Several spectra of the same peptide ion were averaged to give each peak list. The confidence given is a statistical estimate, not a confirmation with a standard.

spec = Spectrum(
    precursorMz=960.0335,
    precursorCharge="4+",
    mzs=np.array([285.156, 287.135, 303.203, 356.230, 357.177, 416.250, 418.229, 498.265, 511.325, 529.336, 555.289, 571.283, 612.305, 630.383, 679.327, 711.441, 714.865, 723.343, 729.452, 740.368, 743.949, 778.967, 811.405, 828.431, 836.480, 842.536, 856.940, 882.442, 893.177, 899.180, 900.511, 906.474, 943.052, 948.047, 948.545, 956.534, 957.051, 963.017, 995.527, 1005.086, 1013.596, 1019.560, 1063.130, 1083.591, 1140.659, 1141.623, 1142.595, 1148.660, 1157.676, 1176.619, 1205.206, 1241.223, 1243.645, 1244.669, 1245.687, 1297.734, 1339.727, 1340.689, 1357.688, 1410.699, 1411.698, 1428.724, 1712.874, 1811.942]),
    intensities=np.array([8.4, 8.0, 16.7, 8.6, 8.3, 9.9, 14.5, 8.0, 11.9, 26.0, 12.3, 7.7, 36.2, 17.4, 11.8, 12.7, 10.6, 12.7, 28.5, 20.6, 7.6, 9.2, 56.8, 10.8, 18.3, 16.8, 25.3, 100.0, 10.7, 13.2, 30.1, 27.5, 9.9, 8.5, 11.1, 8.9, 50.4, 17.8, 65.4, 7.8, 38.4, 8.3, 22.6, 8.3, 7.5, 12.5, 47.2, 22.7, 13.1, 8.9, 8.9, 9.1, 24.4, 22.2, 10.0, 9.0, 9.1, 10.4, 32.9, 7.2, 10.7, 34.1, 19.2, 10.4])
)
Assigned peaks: 285.16 (int. GGGI); 287.14 (int. ANT); 303.20 (y3); 357.18 (int. DQL); 416.25 (b4); 418.23 (y4); 498.27 (y10++); 511.33 (b5-H2O); 529.34 (b5); 555.29 (y5); 612.31 (y6); 630.38 (b6); 711.44 (b7-H2O); 714.87 (y14++); 723.34 (y7-NH3); 729.45 (b7); 740.37 (y7); 778.97 (b15++); 811.41 (y8); 828.43 (y17++); 836.48 (b16++); 842.54 (b8); 856.94 (y18++); 882.44 (y9); 899.18 (b27+++); 900.51 (b17++); 906.47 (y19++); 948.05 (b18-H2O++); 948.55 (b18-NH3++); 957.05 (b18++); 963.02 (y20++); 995.53 (y10); 1005.09 (b19-NH3++); 1013.60 (b19++); 1019.56 (y21++); 1063.13 (b20++); 1083.59 (y22++); 1142.60 (y11); 1148.66 (b23++); 1157.68 (b11); 1176.62 (y24++); 1205.21 (b24++); 1243.65 (y12); 1244.67 (y12 isotope); 1245.69 (y12 2nd isotope); 1297.73 (b26++); 1357.69 (y13); 1411.70 (y14-NH3); 1428.72 (y14); 1712.87 (y18); 1811.94 (y19)
ID: VSTKLTVLDSLSKIADQLIVGGGIANTFIAAQGHDVGK, firm
Modifications: none | Formula: C170H286N46O54 | Monoisotopic mass: 3836.1048 Da | Explained intensity: 90% | Backbone bonds with an ion: 27 of 37 | Order taken from the database: V1-K4, D9-L11, S12-I14, V36-K38

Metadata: Material from Escherichia coli was analysed. Precursor fragmentation: HCD.